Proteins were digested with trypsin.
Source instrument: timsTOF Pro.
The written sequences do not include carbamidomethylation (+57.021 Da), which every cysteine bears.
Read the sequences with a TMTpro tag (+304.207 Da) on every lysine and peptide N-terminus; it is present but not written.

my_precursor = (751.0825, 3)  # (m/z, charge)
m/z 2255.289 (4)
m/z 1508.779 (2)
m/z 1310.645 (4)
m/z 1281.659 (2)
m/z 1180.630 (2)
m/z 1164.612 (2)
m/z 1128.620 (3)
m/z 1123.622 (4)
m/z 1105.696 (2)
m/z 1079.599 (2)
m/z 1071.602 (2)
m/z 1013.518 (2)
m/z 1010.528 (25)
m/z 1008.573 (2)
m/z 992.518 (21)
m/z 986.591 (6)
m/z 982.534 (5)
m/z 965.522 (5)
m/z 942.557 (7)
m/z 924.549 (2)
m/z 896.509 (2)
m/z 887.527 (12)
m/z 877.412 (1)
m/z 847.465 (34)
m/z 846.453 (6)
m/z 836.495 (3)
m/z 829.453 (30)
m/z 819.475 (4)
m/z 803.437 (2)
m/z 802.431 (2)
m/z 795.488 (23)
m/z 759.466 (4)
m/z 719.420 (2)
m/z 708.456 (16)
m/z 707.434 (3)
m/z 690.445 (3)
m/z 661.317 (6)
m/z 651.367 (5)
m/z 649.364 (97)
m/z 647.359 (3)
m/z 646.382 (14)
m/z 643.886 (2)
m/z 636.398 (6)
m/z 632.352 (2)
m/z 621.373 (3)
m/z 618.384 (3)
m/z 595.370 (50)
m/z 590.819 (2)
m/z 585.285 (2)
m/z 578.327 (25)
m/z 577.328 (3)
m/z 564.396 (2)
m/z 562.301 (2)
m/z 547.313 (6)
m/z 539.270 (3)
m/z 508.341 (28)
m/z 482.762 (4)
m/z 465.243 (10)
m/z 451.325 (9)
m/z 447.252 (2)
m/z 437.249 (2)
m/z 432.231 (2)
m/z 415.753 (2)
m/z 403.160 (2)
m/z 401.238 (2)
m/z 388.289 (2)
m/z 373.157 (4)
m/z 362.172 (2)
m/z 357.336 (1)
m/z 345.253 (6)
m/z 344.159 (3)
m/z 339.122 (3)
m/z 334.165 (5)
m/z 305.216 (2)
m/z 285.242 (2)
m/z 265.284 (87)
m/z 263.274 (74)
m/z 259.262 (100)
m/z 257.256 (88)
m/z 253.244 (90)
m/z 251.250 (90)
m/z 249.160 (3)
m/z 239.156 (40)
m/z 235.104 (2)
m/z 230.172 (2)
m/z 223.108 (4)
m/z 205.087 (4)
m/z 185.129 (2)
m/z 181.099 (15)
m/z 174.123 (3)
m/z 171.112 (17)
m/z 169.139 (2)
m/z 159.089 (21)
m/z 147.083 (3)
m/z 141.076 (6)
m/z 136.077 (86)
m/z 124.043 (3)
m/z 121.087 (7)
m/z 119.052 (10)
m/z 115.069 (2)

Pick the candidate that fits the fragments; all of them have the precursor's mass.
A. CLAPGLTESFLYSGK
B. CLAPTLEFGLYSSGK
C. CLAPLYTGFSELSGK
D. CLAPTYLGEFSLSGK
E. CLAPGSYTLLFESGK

It's D: CLAPTYLGEFSLSGK.

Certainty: secure
Annotation: 508.341 [y(2) +GK], 595.370 [y(3) +S], 708.456 [y(4) +L], 795.488 [y(5) +S], 942.557 [y(6) +F], 1071.602 [y(7) +E], 1128.620 [y(8) +G], 465.243 [b(1) +C], 578.327 [b(2) +L], 649.364 [b(3) +A], 847.465 [b(5) +PT], 1010.528 [b(6) +Y], 1123.622 [b(7) +L], 1180.630 [b(8) +G], 690.445 [y(4)-H2O], 924.549 [y(6)-H2O], 829.453 [b(5)-H2O], 992.518 [b(6)-H2O], 437.249 [a(1)], 621.373 [a(3)], 819.475 [a(5)], 982.534 [a(6)], 344.159 [int PTY-H2O], 362.172 [int PTY], 661.317 [int PTYLGE], 136.077 [imm. Y], 305.216 [cleaved tag]